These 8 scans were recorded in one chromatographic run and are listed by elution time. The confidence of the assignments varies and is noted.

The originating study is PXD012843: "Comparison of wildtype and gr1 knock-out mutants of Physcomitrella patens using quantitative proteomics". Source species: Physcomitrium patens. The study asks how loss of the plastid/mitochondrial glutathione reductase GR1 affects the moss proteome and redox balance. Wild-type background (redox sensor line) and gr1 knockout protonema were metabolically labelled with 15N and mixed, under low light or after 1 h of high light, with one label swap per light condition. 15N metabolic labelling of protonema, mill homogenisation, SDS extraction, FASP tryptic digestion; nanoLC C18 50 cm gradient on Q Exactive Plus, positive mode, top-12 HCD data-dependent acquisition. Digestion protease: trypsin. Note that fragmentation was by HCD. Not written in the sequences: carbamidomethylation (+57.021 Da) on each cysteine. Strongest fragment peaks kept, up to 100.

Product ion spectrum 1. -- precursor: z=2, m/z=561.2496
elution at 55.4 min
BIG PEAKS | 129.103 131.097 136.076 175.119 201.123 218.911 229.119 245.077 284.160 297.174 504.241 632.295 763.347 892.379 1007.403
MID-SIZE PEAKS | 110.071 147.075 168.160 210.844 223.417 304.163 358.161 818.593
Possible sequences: {"IDEMQEAER at M+1": "99%"}
Formula: C44H73N13O19S
Calculated mass: 1119.4866 Da
Share of listed intensity explained: 57%
Backbone bonds with an ion: 7 of 8
Taxon: Physcomitrium patens
What each peak is:
m/z 1007.40: y8
m/z 632.30: y5
m/z 229.12: b2
m/z 892.38: y7
m/z 175.12: y1
m/z 201.12: a2
m/z 504.24: y4
m/z 763.35: y6
m/z 245.08: int(DE)
m/z 358.16: b3
m/z 304.16: y2

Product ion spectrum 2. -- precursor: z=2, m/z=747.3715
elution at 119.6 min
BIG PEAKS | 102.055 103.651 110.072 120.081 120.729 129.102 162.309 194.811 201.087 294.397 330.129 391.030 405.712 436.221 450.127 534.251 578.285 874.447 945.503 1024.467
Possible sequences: {"EAEAFAAAVVSDNAK at M+1": "90%"}
Formula: C64H101N17O24
Calculated mass: 1491.7205 Da
Share of listed intensity explained: 40%
Backbone bonds with an ion: 4 of 14
Taxon: Physcomitrium patens
What each peak is:
m/z 945.50: y10
m/z 129.10: y1-H2O
m/z 120.08: imm(F)
m/z 534.25: y5
m/z 330.13: b3
m/z 201.09: b2
m/z 102.06: a1

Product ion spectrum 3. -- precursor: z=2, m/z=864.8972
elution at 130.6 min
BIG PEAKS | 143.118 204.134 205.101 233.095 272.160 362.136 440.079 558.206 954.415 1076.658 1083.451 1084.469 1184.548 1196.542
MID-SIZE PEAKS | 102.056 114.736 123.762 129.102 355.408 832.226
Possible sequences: {"GITMELEGDSNDYVGK at M+1": "90%"}
Formula: C72H114N18O29S
Calculated mass: 1726.7720 Da
Share of listed intensity explained: 65%
Backbone bonds with an ion: 5 of 15
Taxon: Physcomitrium patens
What each peak is:
m/z 954.42: y9
m/z 204.13: y2
m/z 1083.45: y10
m/z 1196.54: y11
m/z 205.10: int(TM-CO)
m/z 143.12: a2
m/z 272.16: b3
m/z 362.14: int(TME)
m/z 233.10: int(TM)
m/z 129.10: y1-H2O
m/z 102.06: imm(E)

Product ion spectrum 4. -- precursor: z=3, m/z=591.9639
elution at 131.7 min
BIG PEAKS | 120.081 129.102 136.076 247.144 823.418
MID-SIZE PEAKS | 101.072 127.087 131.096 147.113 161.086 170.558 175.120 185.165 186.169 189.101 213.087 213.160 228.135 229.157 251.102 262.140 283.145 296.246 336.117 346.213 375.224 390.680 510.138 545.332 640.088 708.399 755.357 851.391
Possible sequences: {"YFKPDEAVDYGLIDK at M+1": "50%", "YFKPDEAVDYGIIDK at M+1": "50%"}
What each peak is, taking the likeliest candidate:
m/z 136.08: imm(Y)
m/z 823.42: y7
m/z 120.08: imm(F)
m/z 129.10: y1-H2O
m/z 851.39: b7
m/z 375.22: y3
m/z 283.15: a2
m/z 336.12: int(DYG)
m/z 147.11: y1
m/z 708.40: y6
m/z 262.14: y2
m/z 545.33: y5
m/z 213.09: int(PD)
m/z 390.68: b6(2+)

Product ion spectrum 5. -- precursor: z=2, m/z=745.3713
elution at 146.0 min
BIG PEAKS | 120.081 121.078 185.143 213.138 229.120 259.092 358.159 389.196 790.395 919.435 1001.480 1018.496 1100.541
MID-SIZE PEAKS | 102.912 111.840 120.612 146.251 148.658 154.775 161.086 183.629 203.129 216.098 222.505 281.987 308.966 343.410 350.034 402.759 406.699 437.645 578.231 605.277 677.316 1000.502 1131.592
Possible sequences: {"EEVIVELVDQCR at M+1": "99%"}
Formula: C62H105N17O23S
Calculated mass: 1487.7290 Da
Share of listed intensity explained: 33%
Backbone bonds with an ion: 7 of 11
What each peak is:
m/z 358.16: b3
m/z 259.09: b2
m/z 1001.48: y8-NH3
m/z 919.44: y7
m/z 790.40: y6
m/z 1018.50: y8
m/z 677.32: y5
m/z 1131.59: y9
m/z 1000.50: y8-H2O
m/z 578.23: y4

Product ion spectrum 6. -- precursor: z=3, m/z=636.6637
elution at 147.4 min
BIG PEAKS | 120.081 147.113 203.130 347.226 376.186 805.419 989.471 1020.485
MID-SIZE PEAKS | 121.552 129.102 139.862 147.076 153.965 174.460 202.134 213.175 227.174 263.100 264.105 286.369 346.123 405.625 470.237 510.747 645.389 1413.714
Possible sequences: {"IDRVEFNDLCNAISLK at M+1": "90%"}
Formula: C82H135N23O27S
Calculated mass: 1905.9618 Da
Share of listed intensity explained: 45%
Backbone bonds with an ion: 5 of 15
Taxon: Physcomitrium patens
What each peak is:
m/z 989.47: b8
m/z 120.08: imm(F)
m/z 805.42: y7
m/z 147.11: y1
m/z 376.19: int(VEF)
m/z 347.23: y3
m/z 645.39: y6
m/z 129.10: y1-H2O

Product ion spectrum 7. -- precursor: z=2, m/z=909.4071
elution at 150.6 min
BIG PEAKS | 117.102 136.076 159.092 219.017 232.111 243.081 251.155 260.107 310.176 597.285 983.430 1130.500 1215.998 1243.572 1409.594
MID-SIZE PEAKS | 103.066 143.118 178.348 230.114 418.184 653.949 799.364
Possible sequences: {"VCWELFEEQSAEYK": "90%"}
Formula: C82H116N18O27S
Calculated mass: 1816.7978 Da
Share of listed intensity explained: 52%
Backbone bonds with an ion: 6 of 13
What each peak is:
m/z 260.11: b2
m/z 159.09: imm(W)
m/z 1243.57: y10
m/z 1130.50: y9
m/z 597.29: y5
m/z 983.43: y8
m/z 136.08: imm(Y)
m/z 232.11: a2
m/z 310.18: y2
m/z 418.18: a3

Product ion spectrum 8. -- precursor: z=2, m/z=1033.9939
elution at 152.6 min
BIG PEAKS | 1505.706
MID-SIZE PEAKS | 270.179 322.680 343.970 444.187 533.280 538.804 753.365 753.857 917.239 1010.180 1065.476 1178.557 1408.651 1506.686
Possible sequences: {"VGSGPYPTELFGEEGEELR at M+1": "60%", "another sequence or form": "40%"}
What each peak is:
m/z 1505.71: y13
m/z 753.37: y13(2+)
m/z 1065.48: y9
m/z 1408.65: y12
m/z 1178.56: y10